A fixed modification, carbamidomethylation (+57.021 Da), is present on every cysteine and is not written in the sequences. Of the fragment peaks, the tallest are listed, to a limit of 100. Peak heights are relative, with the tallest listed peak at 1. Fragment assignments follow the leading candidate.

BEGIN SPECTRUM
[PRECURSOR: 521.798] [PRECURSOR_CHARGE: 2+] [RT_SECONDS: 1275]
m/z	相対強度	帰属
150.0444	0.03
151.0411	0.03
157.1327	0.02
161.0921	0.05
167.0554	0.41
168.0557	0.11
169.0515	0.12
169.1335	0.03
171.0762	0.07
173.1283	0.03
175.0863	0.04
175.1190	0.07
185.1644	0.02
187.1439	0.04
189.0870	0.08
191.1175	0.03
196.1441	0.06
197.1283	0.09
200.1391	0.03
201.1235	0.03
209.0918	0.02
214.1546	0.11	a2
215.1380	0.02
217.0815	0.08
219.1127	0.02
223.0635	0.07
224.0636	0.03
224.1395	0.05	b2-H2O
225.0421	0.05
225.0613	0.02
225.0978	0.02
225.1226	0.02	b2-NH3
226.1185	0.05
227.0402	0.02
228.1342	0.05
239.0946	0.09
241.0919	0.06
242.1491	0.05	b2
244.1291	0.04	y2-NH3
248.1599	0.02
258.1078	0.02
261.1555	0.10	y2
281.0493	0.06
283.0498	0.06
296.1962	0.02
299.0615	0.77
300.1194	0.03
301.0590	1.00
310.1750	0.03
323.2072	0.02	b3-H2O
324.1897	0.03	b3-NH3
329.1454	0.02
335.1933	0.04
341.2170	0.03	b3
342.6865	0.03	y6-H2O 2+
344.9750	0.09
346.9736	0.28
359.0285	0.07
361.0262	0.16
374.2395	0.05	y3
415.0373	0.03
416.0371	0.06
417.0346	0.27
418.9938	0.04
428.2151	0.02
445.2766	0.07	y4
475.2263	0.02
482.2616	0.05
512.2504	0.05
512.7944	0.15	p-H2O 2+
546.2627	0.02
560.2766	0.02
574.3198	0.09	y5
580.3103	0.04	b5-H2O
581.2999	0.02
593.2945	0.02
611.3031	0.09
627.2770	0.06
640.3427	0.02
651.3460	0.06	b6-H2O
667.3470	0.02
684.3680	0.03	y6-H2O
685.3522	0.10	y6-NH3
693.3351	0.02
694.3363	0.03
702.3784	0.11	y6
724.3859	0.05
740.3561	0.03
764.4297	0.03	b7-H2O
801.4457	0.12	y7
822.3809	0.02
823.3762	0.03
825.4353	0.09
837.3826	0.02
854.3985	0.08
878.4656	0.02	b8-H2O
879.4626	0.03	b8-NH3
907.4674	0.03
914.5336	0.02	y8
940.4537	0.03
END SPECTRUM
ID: QLVQEALNK (prob. 99%)
Elemental formula: C45H79N13O15
Calculated mass: 1041.5819 Da
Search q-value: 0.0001
Precursor neutral mass: 1041.581 Da

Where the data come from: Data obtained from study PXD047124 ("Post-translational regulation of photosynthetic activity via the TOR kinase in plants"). In terms of species, the sample is from Nicotiana benthamiana. The sample: material: leaf; treatment: biotin labelling; time: 2 h; extract: streptavidin enrichment of biotinylated proteins. Proteolysis: trypsin. Fragmentation was carried out by HCD, with Q Exactive as the instrument.